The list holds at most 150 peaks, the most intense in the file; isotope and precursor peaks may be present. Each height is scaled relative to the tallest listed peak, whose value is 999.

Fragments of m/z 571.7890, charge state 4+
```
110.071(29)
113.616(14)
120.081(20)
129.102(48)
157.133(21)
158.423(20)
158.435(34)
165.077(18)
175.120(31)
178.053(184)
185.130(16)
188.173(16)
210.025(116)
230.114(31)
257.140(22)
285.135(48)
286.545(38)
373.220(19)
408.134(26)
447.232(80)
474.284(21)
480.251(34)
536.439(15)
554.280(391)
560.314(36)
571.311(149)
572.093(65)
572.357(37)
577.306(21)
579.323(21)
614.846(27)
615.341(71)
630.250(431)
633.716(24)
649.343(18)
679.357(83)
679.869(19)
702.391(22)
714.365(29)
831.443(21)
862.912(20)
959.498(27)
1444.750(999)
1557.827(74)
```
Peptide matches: {"HFTDEPISEAQREAIINSAR": "99%"}
Monoisotopic mass: 2283.1244 Da
Precursor error: +1.1 ppm
Explained intensity: 57%
Cleavages seen: 10 of 19
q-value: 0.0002
Protein match: Oxygen-insensitive NADPH nitroreductase (nfsA, P17117)
Order not fixed by the main ion series: H1-F2, T3-E5, Q11-I15, N17-A19
Identified fragments: Imm-H (110.071) | Imm-F (120.081) | internal AI-CO (157.133) | y1 (175.120) | internal AI (185.130) | a2 (257.140) | b2 (285.135) | y4 (447.232) | y5 (560.314) | y10²⁺ (579.323) | y11²⁺ (614.846) | b5 (630.250) | y12²⁺ (679.357) | y13-NH3²⁺ (714.365) | b15²⁺ (862.912) | y13 (1444.750) | y14 (1557.827)

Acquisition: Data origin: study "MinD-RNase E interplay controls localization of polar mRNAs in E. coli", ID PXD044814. Source organism: Escherichia coli. Sample details: strain: chi1488 (minicell-producing); material: minicells (cell poles); extract: anti-GFP pull-down of MS2-GFP-bound RNA, on-bead tryptic digest. The enzyme used for digestion was trypsin. Spectra from Q Exactive Plus. Note that fragments of known charge are reported as if singly charged.